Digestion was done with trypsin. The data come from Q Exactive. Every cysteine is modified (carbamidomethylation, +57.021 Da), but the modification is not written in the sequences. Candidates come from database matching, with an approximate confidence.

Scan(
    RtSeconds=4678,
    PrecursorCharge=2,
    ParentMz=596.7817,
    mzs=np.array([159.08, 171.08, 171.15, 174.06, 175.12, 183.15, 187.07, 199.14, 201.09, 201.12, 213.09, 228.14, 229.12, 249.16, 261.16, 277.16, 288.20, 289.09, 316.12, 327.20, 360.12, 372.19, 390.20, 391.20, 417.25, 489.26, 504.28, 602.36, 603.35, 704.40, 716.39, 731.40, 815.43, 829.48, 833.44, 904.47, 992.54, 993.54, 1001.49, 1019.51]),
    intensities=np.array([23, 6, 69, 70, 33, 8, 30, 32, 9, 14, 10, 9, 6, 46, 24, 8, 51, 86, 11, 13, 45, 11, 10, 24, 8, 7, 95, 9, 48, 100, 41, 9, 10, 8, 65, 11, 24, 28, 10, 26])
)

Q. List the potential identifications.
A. (ac)-MDAETVSELR (confident, 99%)

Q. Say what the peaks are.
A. 159.08 int DA-CO | 174.06 b1+ | 175.12 y1+ | 187.07 int DA | 201.09 int AE | 201.12 int TV | 288.20 y2+ | 289.09 b2+ | 316.12 int DAE | 360.12 b3+ | 417.25 y3+ | 504.28 y4+ | 603.35 y5+ | 704.40 y6+ | 815.43 y7-H2O+ | 833.44 y7+ | 904.47 y8+ | 1001.49 y9-H2O+ | 1019.51 y9+
Probable second peptide in the scan: VVYINLVENK [z=2] - 199.14 b2+ | 261.16 y2+ | 390.20 y3+ | 602.36 y5+ | 716.39 y6+ | 829.48 y7+ | 992.54 y8+